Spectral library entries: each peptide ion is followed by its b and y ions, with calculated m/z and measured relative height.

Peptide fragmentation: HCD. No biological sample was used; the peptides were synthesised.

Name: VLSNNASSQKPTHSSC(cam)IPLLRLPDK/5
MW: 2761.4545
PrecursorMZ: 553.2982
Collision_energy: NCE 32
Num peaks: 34
147.113 30 y_1
213.160 48 b_2
300.192 3 b_3
359.193 11 y_3
472.277 4 y_4
476.303 59 y_8^2
512.617 9 y_13^3
515.270 3 b_10^2
528.278 5 b_5
532.845 4 y_9^2
578.650 17 y_15^3
614.320 2 b_12^2
628.378 7 y_5
656.376 6 y_11^2
686.347 6 b_7
693.046 14 y_18^3
699.892 14 y_12^2
722.056 61 y_19^3
741.462 14 y_6
745.735 33 y_20^3
768.422 12 y_13^2
773.379 7 b_8
783.750 30 y_21^3
818.946 3 y_14^2
821.764 5 y_22^3
850.775 4 y_23^3
854.546 8 y_7
867.472 36 y_15^2
931.519 8 y_16^2
951.599 100 y_8
1064.683 4 y_9
1082.581 5 y_19^2
1224.713 3 y_10
1311.745 2 y_11

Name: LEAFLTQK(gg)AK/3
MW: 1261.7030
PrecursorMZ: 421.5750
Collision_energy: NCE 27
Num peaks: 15
147.113 17 y_1
218.150 40 y_2
243.134 76 b_2
294.677 4 y_4^2
314.171 66 b_3
345.201 8 y_5^2
401.743 4 y_6^2
460.288 100 y_3
461.239 53 b_4
475.277 5 y_7^2
574.324 18 b_5
588.346 65 y_4
689.394 94 y_5
802.478 46 y_6
949.547 10 y_7

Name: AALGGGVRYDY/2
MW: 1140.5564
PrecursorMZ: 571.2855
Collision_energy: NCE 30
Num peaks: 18
143.081 15 b_2
182.081 6 y_1
256.166 7 b_3
297.108 2 y_2
313.187 4 b_4
427.230 1 b_6
443.706 1 y_8^2
500.248 10 y_9^2
616.273 7 y_4
682.399 2 b_8
715.341 3 y_5
772.362 8 y_6
829.384 30 y_7
845.463 1 b_9
886.405 100 y_8
960.490 4 b_10
999.489 18 y_9
1070.526 2 y_10

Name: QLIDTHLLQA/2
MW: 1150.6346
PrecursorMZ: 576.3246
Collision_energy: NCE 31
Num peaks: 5
218.114 86 y_2
242.150 100 b_2
708.367 48 b_6
821.452 88 b_7
910.499 55 y_8

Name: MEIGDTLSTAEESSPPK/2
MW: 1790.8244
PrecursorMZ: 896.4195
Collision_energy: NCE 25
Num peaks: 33
147.113 2 y_1
244.166 6 y_2
261.090 79 b_2
341.218 48 y_3
374.174 22 b_3
428.250 10 y_4
431.196 6 b_4
515.282 8 y_5
546.223 13 b_5
644.325 10 y_6
647.271 17 b_6
681.325 1 y_13^2
709.836 1 y_14^2
760.355 16 b_7
766.378 55 y_15^2
773.368 15 y_7
830.899 3 y_16^2
844.405 26 y_8
847.387 5 b_8
945.452 34 y_9
948.434 1 b_9
1019.471 3 b_10
1032.484 100 y_10
1145.568 37 y_11
1148.514 2 b_11
1246.616 27 y_12
1277.557 1 b_12
1361.643 14 y_13
1364.589 1 b_13
1418.665 57 y_14
1451.621 3 b_14
1531.749 19 y_15
1660.791 2 y_16

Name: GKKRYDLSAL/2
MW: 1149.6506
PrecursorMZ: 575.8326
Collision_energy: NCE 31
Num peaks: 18
132.102 11 y_1
186.124 5 b_2
203.139 17 y_2
290.171 5 y_3
374.709 4 b_6^2
403.255 2 y_4
431.251 14 b_7^2
470.320 2 b_4
474.767 39 b_8^2
483.274 2 y_8^2
510.285 100 b_9^2
633.383 1 b_5
748.410 11 b_6
837.446 4 y_7
861.494 13 b_7
948.526 10 b_8
965.541 8 y_8
1019.563 9 b_9

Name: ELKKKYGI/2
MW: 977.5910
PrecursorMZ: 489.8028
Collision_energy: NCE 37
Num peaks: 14
132.102 29 y_1
189.123 42 y_2
243.134 7 b_2
352.187 15 y_3
368.739 36 y_6^2
424.255 65 b_7^2
425.281 25 y_7^2
480.282 69 y_4
499.324 5 b_4
608.377 100 y_5
627.419 5 b_5
736.472 70 y_6
790.482 4 b_6
847.504 19 b_7

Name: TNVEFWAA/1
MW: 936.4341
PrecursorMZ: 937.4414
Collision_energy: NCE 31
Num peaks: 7
216.098 100 b_2
315.166 66 b_3
347.171 6 y_3
444.209 61 b_4
591.277 24 b_5
777.357 20 b_6
848.394 24 b_7

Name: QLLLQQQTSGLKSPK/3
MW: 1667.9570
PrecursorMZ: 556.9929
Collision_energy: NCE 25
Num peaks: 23
147.113 1 y_1
242.150 20 b_2
244.166 4 y_2
315.203 2 y_6^2
331.198 5 y_3
355.234 10 b_3
358.719 4 y_7^2
409.243 6 y_8^2
459.293 2 y_4
468.318 3 b_4
473.272 10 y_9^2
537.301 50 y_10^2
572.377 1 y_5
596.377 2 b_5
601.330 100 y_11^2
629.398 5 y_6
657.872 81 y_12^2
714.414 76 y_13^2
716.430 10 y_7
770.956 8 y_14^2
817.478 9 y_8
945.536 3 y_9
1073.595 2 y_10

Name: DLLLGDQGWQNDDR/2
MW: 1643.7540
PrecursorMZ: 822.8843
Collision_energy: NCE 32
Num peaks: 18
175.119 16 y_1
229.118 100 b_2
290.146 23 y_2
342.202 55 b_3
405.173 6 y_3
455.286 3 b_4
512.308 2 b_5
519.216 15 y_4
595.745 1 y_10^2
647.274 18 y_5
652.287 4 y_11^2
833.354 12 y_6
890.375 37 y_7
1018.434 27 y_8
1133.461 16 y_9
1190.482 91 y_10
1303.566 34 y_11
1416.650 4 y_12

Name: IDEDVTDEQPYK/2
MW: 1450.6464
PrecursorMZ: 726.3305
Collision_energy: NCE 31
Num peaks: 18
147.113 12 y_1
229.118 64 b_2
310.176 10 y_2
358.161 12 b_3
407.229 90 y_3
473.188 31 b_4
535.287 11 y_4
572.256 5 b_5
664.330 24 y_5
673.304 1 b_6
779.357 29 y_6
788.331 1 b_7
880.405 100 y_7
917.373 1 b_8
979.473 30 y_8
1094.500 35 y_9
1223.543 33 y_10
1338.570 40 y_11